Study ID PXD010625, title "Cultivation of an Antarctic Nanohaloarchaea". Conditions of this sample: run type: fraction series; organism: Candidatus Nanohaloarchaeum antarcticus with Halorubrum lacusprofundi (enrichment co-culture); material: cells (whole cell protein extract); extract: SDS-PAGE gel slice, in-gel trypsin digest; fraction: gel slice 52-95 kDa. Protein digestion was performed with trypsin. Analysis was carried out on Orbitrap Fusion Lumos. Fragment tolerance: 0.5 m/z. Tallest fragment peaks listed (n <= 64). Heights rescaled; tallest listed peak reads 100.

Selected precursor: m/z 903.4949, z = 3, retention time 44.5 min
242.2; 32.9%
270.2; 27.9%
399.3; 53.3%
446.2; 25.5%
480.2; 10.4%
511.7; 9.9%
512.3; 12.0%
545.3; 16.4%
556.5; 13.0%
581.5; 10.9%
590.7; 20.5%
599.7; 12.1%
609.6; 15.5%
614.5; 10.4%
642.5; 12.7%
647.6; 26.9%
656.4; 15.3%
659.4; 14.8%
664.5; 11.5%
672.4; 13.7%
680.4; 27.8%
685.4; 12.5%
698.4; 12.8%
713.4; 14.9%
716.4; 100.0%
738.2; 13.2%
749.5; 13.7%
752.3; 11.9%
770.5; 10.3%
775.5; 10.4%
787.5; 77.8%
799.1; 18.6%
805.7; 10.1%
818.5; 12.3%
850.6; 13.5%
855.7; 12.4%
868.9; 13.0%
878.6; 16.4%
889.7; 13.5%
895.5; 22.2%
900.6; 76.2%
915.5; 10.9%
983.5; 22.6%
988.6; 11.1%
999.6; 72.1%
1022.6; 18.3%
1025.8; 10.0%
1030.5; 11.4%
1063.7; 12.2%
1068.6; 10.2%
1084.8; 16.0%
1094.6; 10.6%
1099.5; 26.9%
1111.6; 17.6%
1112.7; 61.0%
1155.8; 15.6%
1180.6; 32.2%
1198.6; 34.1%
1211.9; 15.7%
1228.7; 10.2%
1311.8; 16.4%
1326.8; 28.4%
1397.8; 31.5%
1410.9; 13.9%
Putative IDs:
  [Carbamidomethyl]-VLEPIASESGASIADVIVLAGNVGIEK (45%)
  VLE[Carbamidomethyl]PIASESGASIADVIVLAGNVGIEK (10%)
  something else (45%)
Annotation (first sequence): 716.4 y7, 787.5 y8, 900.6 y9, 999.6 y10, 1112.7 y11, 399.3 b3, 1198.6 b12, 242.2 a2, 1180.6 b12-H2O, 1397.8 y14, 1326.8 y13, 270.2 b2, 680.4 b6, 647.6 b13-H2O++, 446.2 y4, 983.5 b9, 799.1 b16++, 1022.6 b10-H2O, 1111.6 b11, 545.3 y5, 1311.8 b13, 1211.9 y12, 1155.8 y24++, 656.4 b13++, 659.4 y6, 749.5 b15++ or b7-H2O, 698.4 y7-H2O, 855.7 b17++, 770.5 y8-NH3, 1025.8 b21++